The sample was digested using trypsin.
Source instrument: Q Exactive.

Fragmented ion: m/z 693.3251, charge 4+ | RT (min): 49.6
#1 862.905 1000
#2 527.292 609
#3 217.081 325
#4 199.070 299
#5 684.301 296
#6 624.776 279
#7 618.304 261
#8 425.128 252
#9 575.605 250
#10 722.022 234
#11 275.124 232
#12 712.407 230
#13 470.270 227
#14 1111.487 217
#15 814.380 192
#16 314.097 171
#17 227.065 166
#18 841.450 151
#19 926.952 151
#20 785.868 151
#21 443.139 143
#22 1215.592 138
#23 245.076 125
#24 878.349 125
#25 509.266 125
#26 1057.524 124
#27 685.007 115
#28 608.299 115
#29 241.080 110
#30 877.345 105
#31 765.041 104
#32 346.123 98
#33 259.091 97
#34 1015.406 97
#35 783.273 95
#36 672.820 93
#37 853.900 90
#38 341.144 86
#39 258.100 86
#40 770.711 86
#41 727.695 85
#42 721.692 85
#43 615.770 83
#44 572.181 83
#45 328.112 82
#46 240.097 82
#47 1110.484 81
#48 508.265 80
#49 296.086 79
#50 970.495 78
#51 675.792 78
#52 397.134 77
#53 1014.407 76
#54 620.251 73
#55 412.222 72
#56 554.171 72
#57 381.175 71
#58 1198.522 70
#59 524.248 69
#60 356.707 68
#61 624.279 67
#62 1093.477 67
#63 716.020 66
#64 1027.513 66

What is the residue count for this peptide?
Its length is 26 residues.

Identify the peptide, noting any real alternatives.
1. EDSEEQTVKPGPEEGTSEEGKGPPTR, confident

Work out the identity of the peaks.
y4: 470.27
y5: 527.29
y7: 712.41
y7^2: 356.71
y8: 841.45
y9: 970.50
y10: 1057.52
y12: 1215.59
y12^2: 608.30
y13^2: 672.82
y15^2: 785.87
y15^3: 524.25
y16^2: 814.38
y17^2: 862.91
y17^3: 575.61
y18^2: 926.95
y18^3: 618.30
y20^3: 685.01
y21^3: 727.70
y22^3: 770.71
b2: 245.08
y8-18^2: 412.22
y17-18^2: 853.90
b2-18: 227.07
b3-18: 314.10
b4-18: 443.14
b5-18: 572.18
a2: 217.08
internal EE-18: 241.08
internal EE: 259.09
internal SEE-18: 328.11
internal SEE: 346.12
internal PGPE: 381.18

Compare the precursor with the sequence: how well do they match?
Error in ppm: +4.9 (calculated m/z 693.3217).

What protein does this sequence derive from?
Microtubule-associated protein 1A (Map1a, P34926, Rattus norvegicus), residues 1035 to 1060 (not unique: other genes encoding it, 2).

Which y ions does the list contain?
y4, y5, y7, y8, y9, y10, y12, y13, y15, y16, y17, y18, y20, y21 and y22.